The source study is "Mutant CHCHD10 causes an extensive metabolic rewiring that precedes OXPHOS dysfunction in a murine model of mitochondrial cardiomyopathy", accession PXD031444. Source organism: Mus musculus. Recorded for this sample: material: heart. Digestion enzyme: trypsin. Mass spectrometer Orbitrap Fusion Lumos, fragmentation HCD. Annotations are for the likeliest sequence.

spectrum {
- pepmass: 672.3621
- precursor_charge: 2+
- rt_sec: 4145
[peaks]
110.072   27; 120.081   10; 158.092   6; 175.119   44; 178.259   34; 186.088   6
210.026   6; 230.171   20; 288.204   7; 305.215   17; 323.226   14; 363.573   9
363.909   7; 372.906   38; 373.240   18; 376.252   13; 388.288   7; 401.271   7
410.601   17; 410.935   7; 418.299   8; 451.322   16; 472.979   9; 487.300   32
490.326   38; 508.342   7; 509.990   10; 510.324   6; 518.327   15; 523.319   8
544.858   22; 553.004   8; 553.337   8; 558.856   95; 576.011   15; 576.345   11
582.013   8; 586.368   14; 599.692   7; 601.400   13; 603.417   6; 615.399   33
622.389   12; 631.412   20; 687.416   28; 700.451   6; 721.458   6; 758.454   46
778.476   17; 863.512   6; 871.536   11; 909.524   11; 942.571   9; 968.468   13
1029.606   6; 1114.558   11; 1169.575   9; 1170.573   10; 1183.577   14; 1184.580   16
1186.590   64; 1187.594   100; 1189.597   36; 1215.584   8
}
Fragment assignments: 175.12 = y1 +R, 968.47 = y8, 376.25 = b1 +(+304.21)-A, 523.32 = b2 +F, 622.39 = b3 +V, 721.46 = b4 +V, 778.48 = b5 +G, 909.52 = b6 +M, 158.09 = y1-NH3, 120.08 = Imm-F, 305.22 = whole tag
Potential peptides:
  (+304.21)-AFVVGMMER - 0.90
PTMs: a TMTpro tag on the N-terminus; Calculated mass: 1342.7062 Da; Explained intensity: 14%; Bond coverage: 7 of 8; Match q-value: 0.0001; Protein: von Willebrand factor (Vwf, Q8CIZ8); Location: 1298-1306; Neutral mass: 1342.710 Da; Order not fixed by the main ion series: M7-E8
Probable co-eluting peptide: (+304.21)-LK(+304.21)EHIIGQESAIATVGAAIR (4+, m/z 672.15): 288.20 = y2, 487.30 = y5, 586.37 = y6, 687.42 = y7, 758.45 = y8, 871.54 = y9, 942.57 = y10, 1029.61 = y11